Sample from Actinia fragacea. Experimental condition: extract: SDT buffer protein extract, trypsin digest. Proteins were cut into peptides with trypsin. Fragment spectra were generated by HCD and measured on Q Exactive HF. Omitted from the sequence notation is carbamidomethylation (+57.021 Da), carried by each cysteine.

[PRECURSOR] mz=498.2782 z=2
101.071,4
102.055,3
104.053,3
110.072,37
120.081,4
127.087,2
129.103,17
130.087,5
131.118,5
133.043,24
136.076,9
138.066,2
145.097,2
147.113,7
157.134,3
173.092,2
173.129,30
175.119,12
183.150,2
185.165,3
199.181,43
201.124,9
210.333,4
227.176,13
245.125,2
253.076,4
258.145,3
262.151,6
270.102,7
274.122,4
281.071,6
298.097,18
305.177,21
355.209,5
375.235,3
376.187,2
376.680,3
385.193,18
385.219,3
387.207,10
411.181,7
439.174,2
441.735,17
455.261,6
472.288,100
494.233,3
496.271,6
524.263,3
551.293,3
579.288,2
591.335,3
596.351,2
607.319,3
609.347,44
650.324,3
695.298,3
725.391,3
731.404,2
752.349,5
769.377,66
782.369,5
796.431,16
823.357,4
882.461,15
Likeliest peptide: ILCHPLSR
Match probability: 0.80
Other possibilities: ILCHPISR (0.20)
The sequence fits with Ile and with Leu.
Neutral mass: 994.542 Da
Fragment ions (top candidate): y4 472.29; y6 769.38; y5 609.35; a2 199.18; Imm-H 110.07; int. LS-CO 173.13; Imm-C(cam) 133.04; y5++ 305.18; y6++ 385.19; int. CH 298.10; y7++ 441.74; y7 882.46; b2 227.18; y1 175.12; b3 387.21; int. LS 201.12; int. LCH 411.18; int. CH-CO 270.10; y4-NH3 455.26; a4 496.27; y2 262.15; y6-NH3 752.35; int. LC 274.12; y3 375.24; y6-NH3++ 376.68; y5-H2O 591.34; b4 524.26; y2-NH3 245.13; y6-H2O++ 376.19